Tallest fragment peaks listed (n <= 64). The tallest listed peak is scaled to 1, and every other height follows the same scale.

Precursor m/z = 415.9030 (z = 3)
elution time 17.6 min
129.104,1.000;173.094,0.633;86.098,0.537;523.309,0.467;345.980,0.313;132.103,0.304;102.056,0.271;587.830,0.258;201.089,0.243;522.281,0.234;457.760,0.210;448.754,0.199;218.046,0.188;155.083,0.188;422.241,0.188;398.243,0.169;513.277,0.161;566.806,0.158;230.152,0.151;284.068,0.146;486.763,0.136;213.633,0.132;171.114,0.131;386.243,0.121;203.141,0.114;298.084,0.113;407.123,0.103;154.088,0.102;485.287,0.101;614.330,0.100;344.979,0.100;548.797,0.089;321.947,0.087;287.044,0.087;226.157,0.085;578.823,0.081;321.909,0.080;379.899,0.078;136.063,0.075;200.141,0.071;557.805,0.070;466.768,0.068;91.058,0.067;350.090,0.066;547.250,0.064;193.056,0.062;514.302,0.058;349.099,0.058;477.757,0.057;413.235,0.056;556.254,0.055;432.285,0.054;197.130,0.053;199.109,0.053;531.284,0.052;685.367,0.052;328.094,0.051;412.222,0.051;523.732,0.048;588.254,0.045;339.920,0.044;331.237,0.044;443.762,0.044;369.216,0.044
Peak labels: 132.103 y1 +L; 203.141 y2 +A; 331.237 y3 +K; 432.285 y4 +T; 523.309 y9++; 587.830 y10++ +E; 201.089 b2 +AE; 685.367 b6; 522.281 b9++ +ETK; 557.805 b10++ +A; 514.302 y9-H2O++; 578.823 y10-H2O++; 513.277 b9-H2O++; 548.797 b10-H2O++; 173.094 a2; 485.287 int(AREK); 86.098 L/I immonium; 102.056 E immonium
Interpretation: AEAREKETKAL (confidence 99%)
Formula: C52H92N16O19; Calculated monoisotopic mass: 1244.6725 Da; Precursor mass error: +11.8 ppm; Bond coverage: 7 of 10; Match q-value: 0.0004; Measured neutral mass: 1244.687 Da; Stretches of unproven order: A3-K6

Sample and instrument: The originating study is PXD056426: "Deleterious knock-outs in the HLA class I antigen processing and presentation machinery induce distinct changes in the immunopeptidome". Organism(s): Homo sapiens. Conditions of this sample: strain: HAP1; material: cultured cells; extract: HLA class I immunopeptides (W6/32 immunoprecipitation). Protease treatment was omitted before the peptides were measured. Note that the data were acquired on Q Exactive HF with HCD fragmentation.